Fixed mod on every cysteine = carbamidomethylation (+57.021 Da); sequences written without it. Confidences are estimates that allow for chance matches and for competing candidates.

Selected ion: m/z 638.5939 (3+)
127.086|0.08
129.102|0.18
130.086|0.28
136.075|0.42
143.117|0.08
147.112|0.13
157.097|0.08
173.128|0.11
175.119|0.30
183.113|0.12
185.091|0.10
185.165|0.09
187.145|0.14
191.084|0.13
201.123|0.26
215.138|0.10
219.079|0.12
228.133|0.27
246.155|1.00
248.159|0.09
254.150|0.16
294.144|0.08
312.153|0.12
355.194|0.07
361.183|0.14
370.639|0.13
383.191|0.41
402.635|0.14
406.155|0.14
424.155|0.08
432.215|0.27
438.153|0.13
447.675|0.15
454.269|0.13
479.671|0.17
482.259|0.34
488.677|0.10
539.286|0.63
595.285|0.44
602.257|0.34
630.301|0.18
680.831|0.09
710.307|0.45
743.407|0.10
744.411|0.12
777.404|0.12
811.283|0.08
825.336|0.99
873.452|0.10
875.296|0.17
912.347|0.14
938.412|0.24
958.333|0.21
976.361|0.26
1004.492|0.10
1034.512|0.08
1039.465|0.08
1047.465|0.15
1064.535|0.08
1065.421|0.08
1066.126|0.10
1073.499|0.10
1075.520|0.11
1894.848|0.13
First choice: M[+15.9949]AM[+15.9949]GHEDATLDDYADAR
ID confidence: 99%
Mods: oxidation on M1 and oxidation on M3; Error: +1.6 ppm; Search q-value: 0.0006; Order taken from the database: M1-A2, M3-D7
Peaks accounted for:
136.075,imm(Y)
175.119,y1
187.145,int TL-CO
191.084,a2
215.138,int TL
219.079,b2
246.155,y2
361.183,y3
402.635,b7^2
432.215,y4
438.153,b8^2
479.671,b9-H2O^2
488.677,b9^2
595.285,y5
710.307,y6
825.336,y7
875.296,b8
912.347,b9-CH4SO
938.412,y8
958.333,b9-H2O
1039.465,y9

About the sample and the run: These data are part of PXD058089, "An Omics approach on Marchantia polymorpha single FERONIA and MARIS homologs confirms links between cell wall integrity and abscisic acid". In terms of species, the sample is from Marchantia polymorpha. Sample details: run type: fraction series; material: thallus with rhizoids; pooled conditions: Tak-1, Tak-2, Mpfer-1, Mpmri-1; extract: strong cation exchange fractionation; fraction: SCX fraction 5. Protein digestion was performed with trypsin. The mass spectrometer used was Q Exactive Plus, with HCD as the fragmentation method.